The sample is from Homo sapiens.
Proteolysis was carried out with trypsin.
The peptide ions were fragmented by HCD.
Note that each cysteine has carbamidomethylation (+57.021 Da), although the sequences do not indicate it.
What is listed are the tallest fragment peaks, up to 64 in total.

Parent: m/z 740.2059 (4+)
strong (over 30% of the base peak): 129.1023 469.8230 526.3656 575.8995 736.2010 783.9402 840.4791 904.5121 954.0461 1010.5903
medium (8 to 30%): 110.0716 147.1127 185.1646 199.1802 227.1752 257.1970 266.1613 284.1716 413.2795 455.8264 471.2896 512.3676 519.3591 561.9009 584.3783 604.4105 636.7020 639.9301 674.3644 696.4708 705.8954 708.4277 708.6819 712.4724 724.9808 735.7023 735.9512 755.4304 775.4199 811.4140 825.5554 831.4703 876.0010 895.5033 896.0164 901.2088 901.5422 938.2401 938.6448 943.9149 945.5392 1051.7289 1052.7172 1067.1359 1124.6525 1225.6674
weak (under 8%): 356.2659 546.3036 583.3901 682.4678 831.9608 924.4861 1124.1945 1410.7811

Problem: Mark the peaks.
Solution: 147.1127: y1+ +K | 284.1716: y2+ +H | 546.3036: y4+ +YV | 674.3644: y5+ +Q | 811.4140: y6+ +H | 1225.6674: y10+ | 1410.7811: y12+ +GK | 705.8954: y12++ | 755.4304: y13++ +V | 783.9402: y14++ +G | 840.4791: y15++ +I | 876.0010: y16++ +A | 904.5121: y17++ +G | 954.0461: y18++ +V | 1010.5903: y19++ +I | 1067.1359: y20++ +I | 901.2088: y25+++ | 943.9149: y26+++ +K | 257.1970: b2+ +KK | 129.1023: b2++ | 356.2659: b3+ +V | 471.2896: b4+ +D | 584.3783: b5+ +L | 712.4724: b6+ +K | 825.5554: b7+ +L | 413.2795: b7++ | 938.6448: b8+ +I | 469.8230: b8++ | 1051.7289: b9+ +I | 526.3656: b9++ | 575.8995: b10++ +V | 604.4105: b11++ +G | 639.9301: b12++ +A | 696.4708: b13++ +I | 724.9808: b14++ +G | 266.1613: y2-H2O+ | 831.4703: y15-H2O++ | 895.5033: y17-H2O++ | 945.5392: y18-NH3++ | 735.7023: prec-H2O++++ | 735.9512: prec-NH3++++ | 199.1802: int(LI-CO) | 227.1752: int(LI) | 110.0716: imm H | 736.2010: prec-NH3++++ 13C

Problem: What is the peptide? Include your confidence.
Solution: KKVDLKLIIVGAIGVGKTSLLHQYVHK, probability 99%